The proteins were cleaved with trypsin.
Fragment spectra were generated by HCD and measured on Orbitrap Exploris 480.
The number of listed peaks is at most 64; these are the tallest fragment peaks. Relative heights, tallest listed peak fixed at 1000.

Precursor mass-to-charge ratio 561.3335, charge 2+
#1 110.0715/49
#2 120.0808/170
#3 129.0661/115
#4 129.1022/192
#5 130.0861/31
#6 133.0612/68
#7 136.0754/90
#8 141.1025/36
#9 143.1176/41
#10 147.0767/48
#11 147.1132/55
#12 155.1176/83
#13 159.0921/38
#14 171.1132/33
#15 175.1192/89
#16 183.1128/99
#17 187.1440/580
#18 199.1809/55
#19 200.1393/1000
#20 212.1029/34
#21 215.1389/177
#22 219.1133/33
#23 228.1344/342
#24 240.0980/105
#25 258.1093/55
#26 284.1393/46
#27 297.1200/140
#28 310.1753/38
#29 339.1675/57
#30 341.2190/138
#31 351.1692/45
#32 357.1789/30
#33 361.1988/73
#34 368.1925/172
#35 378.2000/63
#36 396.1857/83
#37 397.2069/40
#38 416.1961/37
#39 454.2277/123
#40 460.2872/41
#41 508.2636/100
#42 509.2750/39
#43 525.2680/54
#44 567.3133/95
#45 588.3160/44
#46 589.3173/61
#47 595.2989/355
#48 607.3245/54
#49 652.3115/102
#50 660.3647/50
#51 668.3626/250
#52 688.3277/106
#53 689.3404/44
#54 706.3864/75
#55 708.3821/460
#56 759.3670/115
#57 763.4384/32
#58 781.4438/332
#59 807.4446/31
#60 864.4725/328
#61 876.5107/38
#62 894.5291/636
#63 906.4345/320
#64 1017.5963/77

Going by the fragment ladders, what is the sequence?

In neutral form, the 2+ precursor at m/z 561.3335 has a mass of 1120.652 Da.

From the C-terminus, the y series, with water plus one proton (19.018) as its origin:
y1 147.1132: +128.0954 = K
y2 310.1753: +163.0621 = Y
y3 397.2069: +87.0316 = S
y4 454.2277: +57.0208 = G
y5 567.3133: +113.0856 = L/I
y6 668.3626: +101.0493 = T
y7 781.4438: +113.0812 = L/I
y8 894.5291: +113.0853 = L/I
Gap from the last y ion to MH+: 227.13 = possibly A + R, or L/I + N, or Q + V

b ions: N-terminus first, starting mass one proton (1.007):
b2 228.1344: +227.1271 = possibly A + R, or L/I + N, or Q + V
b3 341.2190: +113.0846 = L/I

Together the steps give [227.1271]LLTLGSYK, with each open stretch written as its mass. L is written for L/I.

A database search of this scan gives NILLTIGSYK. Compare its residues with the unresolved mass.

227.1271 Da is NI, whose residues add up to 227.127.
The peptide's calculated mass is 1120.649 Da.

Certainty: high
Fragment assignments:
* 147.11 = y1+
* 310.18 = y2+
* 397.21 = y3+
* 454.23 = y4+
* 567.31 = y5+
* 668.36 = y6+
* 781.44 = y7+
* 894.53 = y8+
* 228.13 = b2+
* 341.22 = b3+
* 129.10 = y1-H2O+
* 130.09 = y1-NH3+
* 763.44 = y7-H2O+
* 876.51 = y8-H2O+
* 200.14 = a2+
* 136.08 = immonium Y